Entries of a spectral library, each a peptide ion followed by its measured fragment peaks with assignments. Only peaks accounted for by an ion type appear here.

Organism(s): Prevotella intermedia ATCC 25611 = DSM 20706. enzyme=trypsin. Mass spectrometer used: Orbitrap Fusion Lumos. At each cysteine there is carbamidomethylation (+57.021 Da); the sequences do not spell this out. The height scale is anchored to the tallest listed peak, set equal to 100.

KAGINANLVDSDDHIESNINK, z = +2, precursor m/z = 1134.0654
[
- 110.071 ... 64.2 (immonium H)
- 129.102 ... 94.3 (y1-H2O)
- 186.087 ... 21.5 (internal NA)
- 200.139 ... 21.4 (b2)
- 228.134 ... 29.2 (internal IN)
- 244.129 ... 29.8 (y2-NH3)
- 257.161 ... 21.3 (b3)
- 261.156 ... 93.4 (y2)
- 285.156 ... 26.4 (internal GIN)
- 342.250 ... 51.8 (a4)
- 356.192 ... 22.0 (internal AGIN)
- 370.245 ... 44.3 (b4)
- 374.240 ... 25.3 (y3)
- 413.216 ... 20.7 (internal INAN)
- 467.262 ... 45.3 (b5-NH3)
- 484.287 ... 21.2 (b5)
- 488.284 ... 26.6 (y4)
- 555.326 ... 49.4 (b6)
- 575.315 ... 87.6 (y5)
- 652.340 ... 26.5 (b7-NH3)
- 669.369 ... 37.2 (b7)
- 704.358 ... 100.0 (y6)
- 725.851 ... 65.3 (b14²⁺)
- 754.458 ... 27.0 (a8)
- 765.429 ... 22.6 (b8-NH3)
- 782.388 ... 21.2 (b15²⁺)
- 782.455 ... 36.6 (b8)
- 817.443 ... 42.7 (y7)
- 838.403 ... 20.7 (b16-NH3²⁺)
- 846.915 ... 35.4 (b16²⁺)
- 847.412 ... 56.4 (b16²⁺ isotope)
- 881.521 ... 68.1 (b9)
- 938.447 ... 30.4 (b18-H2O²⁺)
- 947.452 ... 53.3 (b18²⁺)
- 954.502 ... 70.2 (y8)
- 996.546 ... 66.6 (b10)
- 1003.993 ... 21.0 (b19²⁺)
- 1052.512 ... 20.4 (y9-NH3)
- 1125.560 ... 58.3 (parent-NH3²⁺)
- 1198.611 ... 27.0 (b12)
- 1271.585 ... 66.2 (y11)
- 1313.637 ... 84.8 (b13)
- 1369.598 ... 25.3 (y12-NH3)
- 1386.612 ... 82.0 (y12)
- 1450.689 ... 41.6 (b14)
- 1485.682 ... 64.7 (y13)
- 1563.768 ... 23.0 (b15)
- 1564.768 ... 38.9 (b15 isotope)
- 1598.766 ... 27.4 (y14)
- 1692.825 ... 24.3 (b16)
- 1712.806 ... 21.4 (y15)
- 1783.831 ... 21.5 (y16)
- 1897.880 ... 26.1 (y17)
]
Estimated confidence: 99%

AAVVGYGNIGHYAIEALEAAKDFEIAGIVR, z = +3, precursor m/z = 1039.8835
[
- 136.075 ... 11.3 (immonium Y)
- 143.081 ... 23.6 (b2)
- 175.118 ... 16.7 (y1)
- 242.150 ... 100.0 (b3)
- 313.223 ... 11.1 (a4)
- 314.171 ... 9.6 (internal AIE)
- 341.218 ... 10.3 (b4)
- 358.151 ... 7.5 (internal GHY)
- 370.245 ... 8.2 (y3-NH3)
- 398.240 ... 11.9 (b5)
- 429.188 ... 9.3 (internal GHYA)
- 444.293 ... 13.1 (y4)
- 462.234 ... 10.3 (internal AKDF)
- 515.330 ... 18.5 (y5)
- 561.304 ... 7.5 (b6)
- 574.327 ... 13.4 (y10²⁺)
- 628.414 ... 25.1 (y6)
- 645.362 ... 7.7 (y12²⁺)
- 757.456 ... 17.1 (y7)
- 758.383 ... 7.9 (b15²⁺)
- 904.524 ... 59.7 (y8)
- 959.507 ... 16.6 (y27³⁺)
- 1019.551 ... 79.9 (y9)
- 1108.585 ... 16.4 (y20²⁺)
- 1137.098 ... 38.2 (y21²⁺)
- 1147.645 ... 46.7 (y10)
- 1193.640 ... 8.3 (y22²⁺)
- 1194.142 ... 15.1 (y22²⁺ isotope)
- 1218.682 ... 42.8 (y11)
- 1250.665 ... 6.7 (y23²⁺)
- 1251.163 ... 14.5 (y23²⁺ isotope)
- 1273.635 ... 8.9 (b13)
- 1279.174 ... 27.1 (y24²⁺)
- 1289.719 ... 46.9 (y12)
- 1360.697 ... 17.6 (y25²⁺)
- 1380.709 ... 7.7 (y26-NH3²⁺)
- 1386.713 ... 7.0 (b14)
- 1389.214 ... 56.6 (y26²⁺)
- 1418.763 ... 40.7 (y13)
- 1438.749 ... 16.6 (y27²⁺)
- 1531.845 ... 21.9 (y14)
- 1586.798 ... 7.1 (b16)
- 1587.790 ... 9.3 (b16 isotope)
- 1602.882 ... 20.4 (y15)
- 1731.924 ... 24.3 (y16)
- 1845.009 ... 15.2 (y17)
- 1916.043 ... 16.1 (y18)
]
Estimated confidence: 99%

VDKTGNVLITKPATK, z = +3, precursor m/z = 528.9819
[
- 129.102 ... 92.8 (y1-H2O)
- 130.086 ... 17.4 (y1-NH3)
- 147.112 ... 28.8 (y1)
- 230.150 ... 14.0 (y2-H2O)
- 357.694 ... 15.3 (b7²⁺)
- 416.251 ... 100.0 (y4)
- 544.346 ... 15.4 (y5)
- 615.312 ... 18.4 (b6)
- 621.877 ... 28.8 (y12²⁺)
- 645.395 ... 72.3 (y6)
- 685.922 ... 22.6 (y13²⁺)
- 714.377 ... 52.1 (b7)
- 758.478 ... 73.0 (y7)
- 827.459 ... 16.6 (b8)
- 871.565 ... 29.4 (y8)
]
Estimated confidence: 99%